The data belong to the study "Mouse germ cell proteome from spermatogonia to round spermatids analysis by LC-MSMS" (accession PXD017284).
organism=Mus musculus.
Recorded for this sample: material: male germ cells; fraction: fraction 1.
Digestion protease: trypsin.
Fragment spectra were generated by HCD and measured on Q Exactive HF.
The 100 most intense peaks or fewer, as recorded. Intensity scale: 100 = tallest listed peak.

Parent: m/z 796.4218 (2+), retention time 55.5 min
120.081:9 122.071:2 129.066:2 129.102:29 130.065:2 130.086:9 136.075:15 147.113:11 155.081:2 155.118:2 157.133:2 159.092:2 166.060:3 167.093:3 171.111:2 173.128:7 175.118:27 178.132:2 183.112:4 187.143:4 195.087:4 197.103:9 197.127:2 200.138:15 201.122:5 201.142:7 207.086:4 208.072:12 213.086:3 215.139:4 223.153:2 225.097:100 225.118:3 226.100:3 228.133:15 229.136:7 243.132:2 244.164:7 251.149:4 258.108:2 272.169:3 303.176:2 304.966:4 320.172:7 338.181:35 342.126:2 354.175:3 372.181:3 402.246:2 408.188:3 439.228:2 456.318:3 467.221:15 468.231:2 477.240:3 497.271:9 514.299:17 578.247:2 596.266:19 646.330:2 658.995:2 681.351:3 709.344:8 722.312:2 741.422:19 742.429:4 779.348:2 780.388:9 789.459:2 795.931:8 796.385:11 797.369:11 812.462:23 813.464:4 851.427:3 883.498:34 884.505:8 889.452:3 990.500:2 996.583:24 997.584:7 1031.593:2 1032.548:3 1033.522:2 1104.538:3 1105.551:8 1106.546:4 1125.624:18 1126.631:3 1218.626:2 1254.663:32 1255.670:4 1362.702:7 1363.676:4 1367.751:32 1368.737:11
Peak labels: 175.118 is y1; 514.299 is y4; 741.422 is y7; 812.462 is y8; 883.498 is y9; 996.583 is y10; 1125.624 is y11; 1254.663 is y12; 1367.751 is y13; 225.097 is b2; 338.181 is b3; 467.221 is b4; 596.266 is b5; 709.344 is b6; 780.388 is b7; 851.427 is b8; 497.271 is y4-NH3; 207.086 is b2-H2O; 320.172 is b3-H2O; 578.247 is b5-H2O; 197.103 is a2; 439.228 is a4; 681.351 is a6; 129.066 is AG internal; 171.111 is GI internal; 215.139 is LE-CO internal; 223.153 is HL-CO internal; 228.133 is GGI internal; 243.132 is LE internal; 251.149 is HL internal; 226.100 is b2+i; 742.429 is y7+i; 813.464 is y8+i; 884.505 is y9+i; 997.584 is y10+i; 1126.631 is y11+i; 1255.670 is y12+i
Assignment: SHLEELAAGGIPIER
ID confidence: 99%
Alternative assignments: n/a
Modified residues: none | Calculated monoisotopic mass: 1590.8366 Da | Share of listed intensity explained: 64% | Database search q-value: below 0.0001 | From protein: Tuberin (Tsc2, Q61037) | Location: 1348-1362 | Neutral mass: 1590.829 Da